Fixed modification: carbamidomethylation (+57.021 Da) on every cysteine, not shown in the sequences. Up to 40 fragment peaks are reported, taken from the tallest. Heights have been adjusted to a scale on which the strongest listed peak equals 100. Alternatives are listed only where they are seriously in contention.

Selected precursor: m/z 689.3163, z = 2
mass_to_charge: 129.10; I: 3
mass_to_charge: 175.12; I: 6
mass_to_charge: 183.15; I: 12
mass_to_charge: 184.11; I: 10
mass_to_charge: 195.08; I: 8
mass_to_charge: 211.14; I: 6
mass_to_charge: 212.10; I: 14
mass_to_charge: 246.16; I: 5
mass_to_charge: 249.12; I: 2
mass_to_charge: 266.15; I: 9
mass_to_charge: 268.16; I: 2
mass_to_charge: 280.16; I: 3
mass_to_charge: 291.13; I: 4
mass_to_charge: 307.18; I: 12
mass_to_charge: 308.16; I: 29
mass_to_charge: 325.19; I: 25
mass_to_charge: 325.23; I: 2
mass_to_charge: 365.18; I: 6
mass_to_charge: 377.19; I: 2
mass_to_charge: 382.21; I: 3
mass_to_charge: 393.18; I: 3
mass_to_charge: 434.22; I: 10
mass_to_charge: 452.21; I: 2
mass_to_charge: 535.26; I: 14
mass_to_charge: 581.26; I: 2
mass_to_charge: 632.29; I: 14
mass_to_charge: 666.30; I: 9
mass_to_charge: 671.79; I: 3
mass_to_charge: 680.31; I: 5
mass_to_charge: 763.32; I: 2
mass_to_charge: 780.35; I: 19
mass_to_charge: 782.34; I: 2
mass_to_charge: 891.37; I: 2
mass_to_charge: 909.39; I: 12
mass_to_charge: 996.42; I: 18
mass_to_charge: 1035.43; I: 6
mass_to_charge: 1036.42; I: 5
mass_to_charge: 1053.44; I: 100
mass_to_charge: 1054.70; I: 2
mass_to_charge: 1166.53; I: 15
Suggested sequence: NPIGSENMTGMAR - 0.99
Elemental formula: C54H92N18O20S2
Intensity explained: 91%
Protein: Adenylosuccinate lyase (BATR1942_00745, A0ABM5LTJ1)
Position in protein: 270-282
Organism: Bacillus atrophaeus
Observed mass: 1376.618 Da
Fragment matches: 175.12 [y1]; 183.15 [internal-PI-CO]; 184.11 [a2]; 195.08 [b2-NH3]; 211.14 [internal-PI]; 212.10 [b2]; 246.16 [y2]; 268.16 [internal-PIG]; 307.18 [b3-H2O]; 308.16 [b3-NH3]; 325.19 [b3]; 365.18 [b4-NH3]; 377.19 [y3]; 382.21 [b4]; 434.22 [y4]; 452.21 [b5-NH3]; 535.26 [y5]; 581.26 [b6-NH3]; 632.29 [y12++]; 666.30 [y6]; 680.31 [precursor-H2O++]; 763.32 [y7-NH3]; 780.35 [y7]; 909.39 [y8]; 996.42 [y9]; 1035.43 [y10-H2O]; 1036.42 [y10-NH3]; 1053.44 [y10]; 1166.53 [y11]

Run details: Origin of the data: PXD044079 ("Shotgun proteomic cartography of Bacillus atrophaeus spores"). Sampled organism(s): Bacillus atrophaeus ATCC 9372. Experimental condition: strain: ATCC 9372; material: spores; extract: SDS-PAGE single band, trypsin digest. Proteins were subjected to digestion with trypsin. Source instrument: Q Exactive HF.